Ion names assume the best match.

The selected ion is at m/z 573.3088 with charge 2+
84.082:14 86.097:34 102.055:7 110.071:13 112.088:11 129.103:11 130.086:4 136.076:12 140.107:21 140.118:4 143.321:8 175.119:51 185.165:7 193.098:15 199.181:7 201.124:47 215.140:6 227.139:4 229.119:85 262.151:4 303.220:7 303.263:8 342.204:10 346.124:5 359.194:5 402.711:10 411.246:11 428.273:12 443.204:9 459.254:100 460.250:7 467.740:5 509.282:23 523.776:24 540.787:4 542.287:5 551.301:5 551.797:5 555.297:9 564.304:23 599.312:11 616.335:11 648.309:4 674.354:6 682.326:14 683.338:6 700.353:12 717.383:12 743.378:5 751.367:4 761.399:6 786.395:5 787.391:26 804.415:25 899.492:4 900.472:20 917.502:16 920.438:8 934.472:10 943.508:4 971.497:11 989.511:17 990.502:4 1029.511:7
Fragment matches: y(1) = 175.119, y(3) = 428.273, y(5) = 616.335, y(6) = 717.383, y(6)++ = 359.194, y(7) = 804.415, y(7)++ = 402.711, y(8) = 917.502, y(8)++ = 459.254, y(9)++ = 523.776, b(2) = 229.119, b(3) = 342.204, b(9) = 971.497, y(3)-NH3 = 411.246, y(4)-NH3 = 542.287, y(5)-NH3 = 599.312, y(6)-NH3 = 700.353, y(7)-NH3 = 787.391, y(8)-H2O = 899.492, y(8)-NH3 = 900.472, y(9)-NH3 = 1029.511, a(2) = 201.124, a(9) = 943.508, prec-H2O++ = 564.304, imm(L/I) = 86.097, imm(E) = 102.055, imm(R-NH3) = 112.088
Candidate sequences:
  VELSTGMPRR (prob. 0.99)
Elemental formula: C47H84N16O15S; Calculated monoisotopic mass: 1144.6023 Da; Error: +0.7 ppm; Share of listed intensity explained: 66%; Bond coverage: 7 of 9; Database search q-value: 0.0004; From protein: Serine/arginine-rich splicing factor 7 (SRSF7, Q16629); Protein positions: 79-88; Species: Homo sapiens; Observed mass: 1144.603 Da

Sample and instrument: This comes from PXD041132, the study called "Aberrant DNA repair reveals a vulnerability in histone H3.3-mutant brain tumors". Species: Homo sapiens. Sample conditions: strain: U2OS; material: cells (histone gel bands from total extract). The digest was prepared with trypsin. Mass spectrometer Q Exactive HF, fragmentation HCD.